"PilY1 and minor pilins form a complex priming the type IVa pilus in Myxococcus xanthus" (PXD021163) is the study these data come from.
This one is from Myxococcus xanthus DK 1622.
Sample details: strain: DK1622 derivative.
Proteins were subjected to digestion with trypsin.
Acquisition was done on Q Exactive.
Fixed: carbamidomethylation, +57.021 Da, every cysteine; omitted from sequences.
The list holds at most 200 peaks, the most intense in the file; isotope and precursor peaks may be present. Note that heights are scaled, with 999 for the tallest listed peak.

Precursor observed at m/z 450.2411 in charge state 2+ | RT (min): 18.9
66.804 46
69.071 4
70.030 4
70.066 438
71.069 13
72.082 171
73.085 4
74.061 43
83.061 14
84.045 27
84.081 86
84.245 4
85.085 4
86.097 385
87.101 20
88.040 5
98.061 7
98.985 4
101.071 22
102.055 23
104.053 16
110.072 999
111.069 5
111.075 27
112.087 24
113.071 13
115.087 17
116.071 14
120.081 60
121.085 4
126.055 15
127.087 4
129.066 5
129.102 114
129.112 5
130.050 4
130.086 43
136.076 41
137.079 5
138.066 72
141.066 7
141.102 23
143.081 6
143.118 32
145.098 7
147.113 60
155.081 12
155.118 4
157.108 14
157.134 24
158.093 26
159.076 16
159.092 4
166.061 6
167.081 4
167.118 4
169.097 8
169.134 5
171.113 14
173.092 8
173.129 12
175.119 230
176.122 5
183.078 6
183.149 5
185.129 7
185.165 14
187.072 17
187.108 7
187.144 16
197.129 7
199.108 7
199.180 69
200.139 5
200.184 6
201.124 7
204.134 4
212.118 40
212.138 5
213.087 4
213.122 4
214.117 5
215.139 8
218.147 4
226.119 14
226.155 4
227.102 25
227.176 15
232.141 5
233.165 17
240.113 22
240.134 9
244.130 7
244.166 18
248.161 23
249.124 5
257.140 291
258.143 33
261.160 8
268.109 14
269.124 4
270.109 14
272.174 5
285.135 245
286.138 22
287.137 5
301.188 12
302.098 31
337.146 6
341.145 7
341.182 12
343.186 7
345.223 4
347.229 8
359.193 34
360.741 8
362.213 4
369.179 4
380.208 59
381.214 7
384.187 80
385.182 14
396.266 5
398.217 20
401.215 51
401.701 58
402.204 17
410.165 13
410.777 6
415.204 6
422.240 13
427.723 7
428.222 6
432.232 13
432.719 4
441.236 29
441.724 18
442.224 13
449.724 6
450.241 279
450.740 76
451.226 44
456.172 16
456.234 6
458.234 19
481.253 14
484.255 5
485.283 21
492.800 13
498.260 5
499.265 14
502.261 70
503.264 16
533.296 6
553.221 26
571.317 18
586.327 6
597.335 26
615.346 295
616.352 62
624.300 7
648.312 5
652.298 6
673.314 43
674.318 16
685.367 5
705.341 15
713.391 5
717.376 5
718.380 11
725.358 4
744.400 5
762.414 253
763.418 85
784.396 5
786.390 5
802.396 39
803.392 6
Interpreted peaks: 175.119 = y1; 401.215 = y3; 502.261 = y4; 615.346 = y5; 762.414 = y6; 285.135 = b2; 398.217 = b3; 499.265 = b4; 725.358 = b6; 157.108 = y1-H2O; 158.093 = y1-NH3; 287.137 = y2-NH3; 384.187 = y3-NH3; 484.255 = y4-H2O; 597.335 = y5-H2O; 744.400 = y6-H2O; 380.208 = b3-H2O; 481.253 = b4-H2O; 257.140 = a2; 441.236 = prec-H2O++; 441.724 = prec-NH3++; 450.241 = prec++; 171.113 = int TP-CO; 187.144 = int LT-CO; 197.129 = int LT-H2O; 199.108 = int TP; 215.139 = int LT; 227.102 = int PE; 233.165 = int FL-CO; 261.160 = int FL; 70.066 = immonium P; 74.061 = immonium T; 84.045 = immonium E-H2O; 86.097 = immonium L/I; 102.055 = immonium E; 110.072 = immonium H; 112.087 = immonium R-NH3; 120.081 = immonium F; 71.069 = immonium P 13C; 87.101 = immonium L/I 13C; 111.075 = immonium H 13C; 121.085 = immonium F 13C; 176.122 = y1 13C; 258.143 = a2 13C; 286.138 = b2 13C; 381.214 = b3-H2O 13C; 442.224 = prec-NH3++ 13C; 450.740 = prec++ 13C; 503.264 = y4 13C; 616.352 = y5 13C; 763.418 = y6 13C
Leading candidate: HFLTPER
Est. probability: 99%
Chemical formula: C41H62N12O11
Theoretical neutral mass: 898.4661 Da
Precursor mass error: +1.7 ppm
Share of listed intensity explained: 69%
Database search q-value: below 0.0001
Protein match: Queuine tRNA-ribosyltransferase (tgt, A0A7Y4IM07)
Taxon: Myxococcus xanthus
Residues whose order the peaks leave open: P5-E6